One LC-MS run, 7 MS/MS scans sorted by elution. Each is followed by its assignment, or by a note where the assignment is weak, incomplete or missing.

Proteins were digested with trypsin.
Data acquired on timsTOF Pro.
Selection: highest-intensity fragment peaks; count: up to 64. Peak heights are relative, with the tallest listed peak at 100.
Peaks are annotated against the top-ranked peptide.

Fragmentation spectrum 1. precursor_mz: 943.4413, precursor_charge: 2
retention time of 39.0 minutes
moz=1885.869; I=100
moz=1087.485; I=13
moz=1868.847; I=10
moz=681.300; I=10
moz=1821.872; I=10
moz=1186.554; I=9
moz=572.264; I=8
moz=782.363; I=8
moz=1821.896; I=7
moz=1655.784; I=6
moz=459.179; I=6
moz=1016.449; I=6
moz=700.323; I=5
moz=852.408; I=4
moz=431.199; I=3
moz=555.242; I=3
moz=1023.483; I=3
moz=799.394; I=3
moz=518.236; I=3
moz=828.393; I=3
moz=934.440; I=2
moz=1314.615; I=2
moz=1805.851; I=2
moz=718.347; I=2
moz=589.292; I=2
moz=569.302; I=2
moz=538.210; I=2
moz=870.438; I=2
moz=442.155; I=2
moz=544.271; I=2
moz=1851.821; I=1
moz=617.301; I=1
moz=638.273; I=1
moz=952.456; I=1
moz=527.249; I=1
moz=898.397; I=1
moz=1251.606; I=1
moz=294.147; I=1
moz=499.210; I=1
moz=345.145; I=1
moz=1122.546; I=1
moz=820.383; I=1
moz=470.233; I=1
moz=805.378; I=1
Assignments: y2 (294.147), b3 (345.145), b4-17 (442.155), b4 (459.179), int NNLQ (470.233), y4 (518.236), a5 (544.271), b5-17 (555.242), b5 (572.264), y5-64 (617.301), y5 (681.300), b6 (700.323), y6-64 (718.347), b7 (799.394), y14(2+) (828.393), b8-18 (852.408), b8 (870.438), parent-18(2+) (934.440), y8-64 (952.456), y8 (1016.449), y9-64 (1023.483), y9 (1087.485), y10 (1186.554), y11 (1314.615), y14 (1655.784), parent (1885.869)
Leading candidate: TENNLQVASFTYSHM(+15.99)K
Assignment confidence: 99%
Calculated mass: 1884.8676 Da
Mass error: +0.2 ppm
Bond coverage: 10 of 15

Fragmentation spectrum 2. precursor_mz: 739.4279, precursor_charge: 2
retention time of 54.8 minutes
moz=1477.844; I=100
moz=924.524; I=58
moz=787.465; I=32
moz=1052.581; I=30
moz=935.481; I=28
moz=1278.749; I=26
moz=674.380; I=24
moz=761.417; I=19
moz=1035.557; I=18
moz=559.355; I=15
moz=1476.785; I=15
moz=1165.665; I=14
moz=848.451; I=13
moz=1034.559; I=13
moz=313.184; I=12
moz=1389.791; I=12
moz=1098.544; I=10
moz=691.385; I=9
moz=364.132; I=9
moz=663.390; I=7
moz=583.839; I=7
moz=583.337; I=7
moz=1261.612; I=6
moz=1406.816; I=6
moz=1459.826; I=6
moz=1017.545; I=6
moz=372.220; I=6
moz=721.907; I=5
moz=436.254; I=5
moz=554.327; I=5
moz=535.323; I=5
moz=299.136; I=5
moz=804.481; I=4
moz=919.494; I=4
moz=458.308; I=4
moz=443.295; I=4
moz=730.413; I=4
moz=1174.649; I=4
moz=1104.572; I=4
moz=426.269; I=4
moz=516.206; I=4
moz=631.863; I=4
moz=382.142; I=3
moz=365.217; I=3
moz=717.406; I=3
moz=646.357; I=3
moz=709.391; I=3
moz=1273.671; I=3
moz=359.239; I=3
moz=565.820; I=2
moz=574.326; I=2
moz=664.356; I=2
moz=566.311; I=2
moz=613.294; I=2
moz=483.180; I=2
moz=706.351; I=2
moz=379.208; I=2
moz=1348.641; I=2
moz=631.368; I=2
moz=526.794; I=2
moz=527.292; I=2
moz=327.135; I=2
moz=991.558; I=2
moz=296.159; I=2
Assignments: b3-17 (296.159), b3 (313.184), y3 (359.239), int LQH (379.208), b4 (426.269), y4 (458.308), y9(2+) (526.794), y9(2+)+i (527.292), b5 (554.327), y5 (559.355), y10-18(2+) (574.326), y10(2+) (583.337), y10(2+)+i (583.839), y11-17(2+) (631.368), a6 (663.390), y6 (674.380), b6 (691.385), parent-18(2+) (730.413), y7 (787.465), b8 (919.494), y8 (924.524), y9-17 (1035.557), y9 (1052.581), y10 (1165.665), y11 (1278.749), y12-17 (1389.791), y12 (1406.816), parent (1477.844)
Leading candidate: AQLLQHLDTVAIR
Assignment confidence: 99%
Calculated mass: 1476.8413 Da
Mass error: -0.0 ppm
Bond coverage: 10 of 12
Looks chimeric with: MSYYSSPEVAFAK, charge 2, m/z 740.35; its peaks: y3 (365.217), b3 (382.142), y4 (436.254), y5 (535.323), y7 (761.417), y8 (848.451), y9 (935.481), y10 (1098.544), y11 (1261.612), y12 (1348.641)

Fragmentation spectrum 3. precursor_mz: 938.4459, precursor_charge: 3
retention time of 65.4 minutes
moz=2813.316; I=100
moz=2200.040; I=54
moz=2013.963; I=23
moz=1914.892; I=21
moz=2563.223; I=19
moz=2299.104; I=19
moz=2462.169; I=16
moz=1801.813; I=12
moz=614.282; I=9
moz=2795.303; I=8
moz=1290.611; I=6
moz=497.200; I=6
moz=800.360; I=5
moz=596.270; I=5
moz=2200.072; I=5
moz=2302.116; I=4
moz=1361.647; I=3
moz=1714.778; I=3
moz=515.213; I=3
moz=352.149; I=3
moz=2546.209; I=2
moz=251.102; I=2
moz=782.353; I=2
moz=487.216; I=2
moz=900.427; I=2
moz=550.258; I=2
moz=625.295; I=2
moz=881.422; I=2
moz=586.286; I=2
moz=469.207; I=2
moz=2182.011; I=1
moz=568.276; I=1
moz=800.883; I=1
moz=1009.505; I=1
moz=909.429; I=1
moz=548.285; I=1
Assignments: b2 (251.102), b3 (352.149), a4 (487.216), b4-18 (497.200), b4 (515.213), int YVWV (548.285), a5 (586.286), b5-18 (596.270), b5 (614.282), b6-18 (782.353), b6 (800.360), b7-18 (881.422), y23(3+) (909.429), y11 (1290.611), y12 (1361.647), y15 (1714.778), y16 (1801.813), y17 (1914.892), y18 (2013.963), y19 (2200.040), y20 (2299.104), y21 (2462.169), y22-17 (2546.209), y22 (2563.223), parent (2813.316)
Leading candidate: SYTYVWVLSDTHAPTKDDTNC(+57.02)LAR
Assignment confidence: 90%
Calculated mass: 2812.3126 Da
Mass error: +1.1 ppm
Bond coverage: 11 of 23

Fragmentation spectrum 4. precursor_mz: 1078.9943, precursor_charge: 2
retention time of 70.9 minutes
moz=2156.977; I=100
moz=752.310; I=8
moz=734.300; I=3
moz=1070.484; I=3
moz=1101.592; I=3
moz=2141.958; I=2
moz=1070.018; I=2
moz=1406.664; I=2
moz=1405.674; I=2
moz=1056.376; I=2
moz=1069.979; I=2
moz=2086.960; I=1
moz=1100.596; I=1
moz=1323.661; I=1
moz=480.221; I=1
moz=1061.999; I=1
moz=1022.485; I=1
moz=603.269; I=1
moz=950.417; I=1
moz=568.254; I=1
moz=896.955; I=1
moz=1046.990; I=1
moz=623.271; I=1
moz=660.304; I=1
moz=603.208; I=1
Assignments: y4 (480.221), b7-18 (734.300), b7 (752.310), b9 (950.417), y9 (1022.485), parent-64(2+) (1046.990), parent-18(2+) (1069.979), parent-17(2+) (1070.484), y14 (1405.674), parent (2156.977)
Leading candidate: MGTSMMLPTAGGNLDISSAM(+15.99)R
Assignment confidence: 60%

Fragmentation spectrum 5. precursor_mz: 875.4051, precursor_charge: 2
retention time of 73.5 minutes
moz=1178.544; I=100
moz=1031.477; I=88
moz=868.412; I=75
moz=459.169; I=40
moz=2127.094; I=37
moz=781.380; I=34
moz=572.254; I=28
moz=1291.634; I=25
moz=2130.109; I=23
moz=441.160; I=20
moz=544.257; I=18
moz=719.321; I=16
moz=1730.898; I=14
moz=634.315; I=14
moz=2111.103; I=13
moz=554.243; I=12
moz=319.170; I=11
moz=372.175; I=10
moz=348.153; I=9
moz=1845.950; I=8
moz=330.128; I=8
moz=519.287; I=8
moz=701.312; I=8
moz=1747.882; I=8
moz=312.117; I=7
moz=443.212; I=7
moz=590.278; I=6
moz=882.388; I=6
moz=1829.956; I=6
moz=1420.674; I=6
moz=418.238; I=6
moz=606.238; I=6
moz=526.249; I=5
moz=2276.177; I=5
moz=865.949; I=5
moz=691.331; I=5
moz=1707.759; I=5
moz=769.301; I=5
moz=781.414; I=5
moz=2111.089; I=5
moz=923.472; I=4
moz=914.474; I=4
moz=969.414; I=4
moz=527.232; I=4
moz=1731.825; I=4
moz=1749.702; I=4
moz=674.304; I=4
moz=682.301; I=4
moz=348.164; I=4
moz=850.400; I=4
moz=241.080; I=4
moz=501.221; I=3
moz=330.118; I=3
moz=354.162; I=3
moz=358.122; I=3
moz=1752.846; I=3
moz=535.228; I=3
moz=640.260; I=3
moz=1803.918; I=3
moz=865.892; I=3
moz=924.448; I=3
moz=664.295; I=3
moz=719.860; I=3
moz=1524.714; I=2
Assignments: b3-18 (312.117), y3 (319.170), b3 (330.128), int EEI-18 (354.162), int EEI (372.175), y4 (418.238), b4-18 (441.160), int AEEI (443.212), b4 (459.169), y5 (519.287), a5 (544.257), b5-18 (554.243), b5 (572.254), y6 (634.315), a6 (691.331), b6-18 (701.312), b6 (719.321), y7 (781.380), y8-18 (850.400), y8 (868.412), b7 (882.388), b8 (969.414), y9 (1031.477), y10 (1178.544), y11 (1291.634), y12 (1420.674)
Leading candidate: EAEEIFYSFDTVSGR
Assignment confidence: 99%
Calculated mass: 1748.7893 Da
Mass error: +3.6 ppm
Bond coverage: 10 of 14

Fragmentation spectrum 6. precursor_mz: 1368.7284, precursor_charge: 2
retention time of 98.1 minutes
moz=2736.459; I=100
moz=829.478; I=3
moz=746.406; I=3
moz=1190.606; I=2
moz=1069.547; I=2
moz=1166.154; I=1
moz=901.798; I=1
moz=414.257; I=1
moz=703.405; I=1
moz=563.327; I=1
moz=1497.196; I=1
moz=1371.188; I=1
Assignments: b6 (746.406), y7 (829.478), parent (2736.459)
Leading candidate: DQYILLAHAVAVGAGIAEDPMEIIVK
Assignment confidence: 60%

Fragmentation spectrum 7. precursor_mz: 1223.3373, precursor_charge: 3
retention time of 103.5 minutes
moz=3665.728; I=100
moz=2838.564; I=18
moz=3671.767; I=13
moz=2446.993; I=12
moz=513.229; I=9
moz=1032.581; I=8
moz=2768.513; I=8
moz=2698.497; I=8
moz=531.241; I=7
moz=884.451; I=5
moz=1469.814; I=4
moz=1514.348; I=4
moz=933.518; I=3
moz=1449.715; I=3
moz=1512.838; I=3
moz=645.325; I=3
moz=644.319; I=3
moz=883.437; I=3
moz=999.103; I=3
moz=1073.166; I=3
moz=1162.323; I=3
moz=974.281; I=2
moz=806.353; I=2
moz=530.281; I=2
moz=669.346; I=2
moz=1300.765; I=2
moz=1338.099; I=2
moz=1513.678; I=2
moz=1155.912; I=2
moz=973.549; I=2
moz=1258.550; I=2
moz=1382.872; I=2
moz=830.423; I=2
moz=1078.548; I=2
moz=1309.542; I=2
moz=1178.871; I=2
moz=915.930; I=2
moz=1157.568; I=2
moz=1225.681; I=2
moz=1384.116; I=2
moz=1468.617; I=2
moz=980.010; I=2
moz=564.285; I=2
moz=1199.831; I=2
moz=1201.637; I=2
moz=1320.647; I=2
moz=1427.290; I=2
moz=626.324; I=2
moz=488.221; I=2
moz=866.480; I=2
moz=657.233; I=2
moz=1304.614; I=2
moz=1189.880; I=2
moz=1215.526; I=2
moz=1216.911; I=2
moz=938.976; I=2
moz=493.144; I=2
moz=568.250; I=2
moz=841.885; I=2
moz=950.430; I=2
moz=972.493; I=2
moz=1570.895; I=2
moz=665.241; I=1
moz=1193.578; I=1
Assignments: b5-18 (513.229), b5 (531.241), b6-18 (626.324), b6 (644.319), b8 (830.423), b9-18 (883.437), y8 (933.518), b10 (972.493), y9 (1032.581), y28(2+) (1512.838), y26 (2838.564)
Leading candidate: ETNSVISVAAPVSIIEVLTEPMLEIVPNDPLIHK
Assignment confidence: 60%